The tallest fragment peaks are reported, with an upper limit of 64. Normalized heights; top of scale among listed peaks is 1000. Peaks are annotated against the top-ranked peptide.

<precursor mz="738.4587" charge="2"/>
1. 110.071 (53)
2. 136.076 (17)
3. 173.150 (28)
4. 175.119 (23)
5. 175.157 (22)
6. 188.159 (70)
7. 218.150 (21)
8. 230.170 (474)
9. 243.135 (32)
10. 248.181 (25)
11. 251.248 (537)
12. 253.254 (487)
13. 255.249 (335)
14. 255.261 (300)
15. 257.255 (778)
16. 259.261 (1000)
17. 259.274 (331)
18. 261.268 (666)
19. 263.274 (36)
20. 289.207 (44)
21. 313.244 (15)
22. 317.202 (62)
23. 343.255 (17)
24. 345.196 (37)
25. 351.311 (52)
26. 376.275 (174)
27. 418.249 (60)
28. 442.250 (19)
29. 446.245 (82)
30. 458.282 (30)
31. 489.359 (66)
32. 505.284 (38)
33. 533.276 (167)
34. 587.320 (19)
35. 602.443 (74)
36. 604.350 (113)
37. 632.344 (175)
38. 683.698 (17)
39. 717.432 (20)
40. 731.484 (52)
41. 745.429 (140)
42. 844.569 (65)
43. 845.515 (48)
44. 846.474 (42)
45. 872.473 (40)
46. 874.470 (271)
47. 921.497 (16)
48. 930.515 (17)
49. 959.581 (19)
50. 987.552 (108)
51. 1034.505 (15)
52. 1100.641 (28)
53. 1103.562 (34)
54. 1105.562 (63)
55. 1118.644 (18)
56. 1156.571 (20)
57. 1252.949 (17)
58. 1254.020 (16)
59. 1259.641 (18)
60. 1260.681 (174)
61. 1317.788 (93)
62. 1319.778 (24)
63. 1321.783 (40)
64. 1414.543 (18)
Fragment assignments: 376.28 y1 +K[TMT6plex], 489.36 y2 +L, 602.44 y3 +L, 731.48 y4 +E, 844.57 y5 +L, 317.20 b1 +[TMT6plex]-S, 446.25 b2 +Q[Deamidated], 533.28 b3 +S, 632.34 b4 +V, 745.43 b5 +L, 874.47 b6 +E, 987.55 b7 +L, 1100.64 b8 +L, 289.21 a1, 418.25 a2, 505.28 a3, 604.35 a4, 717.43 a5, 846.47 a6, 230.17 whole tag
Top hit: [TMT6plex]-SQ[Deamidated]SVLELLK[TMT6plex]
Conf.: 0.99
Alternative assignments: none
Modified residues: a TMT 6/10/11-plex tag on the N-terminus, deamidation on Q2 and a TMT 6/10/11-plex tag on K9; Molecular formula: C61[13C]8H120N12[15N]2O20; Precursor mass error: +1.1 ppm; Cleavages seen: 8 of 8; Protein: Vitellogenin (MGAL_10B083961, A0A8B6F3S5)

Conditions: Species sampled: Mytilus galloprovincialis. Sample conditions: material: oocytes; multiplexed conditions: seawater control, DMSO 1.5 M, ethylene glycol 1.5 M, each cryoprotectant with flash freezing or monitored slow freezing; fraction: 5. The proteins underwent trypsin digestion. The experiment used LTQ Orbitrap Elite as its mass spectrometer.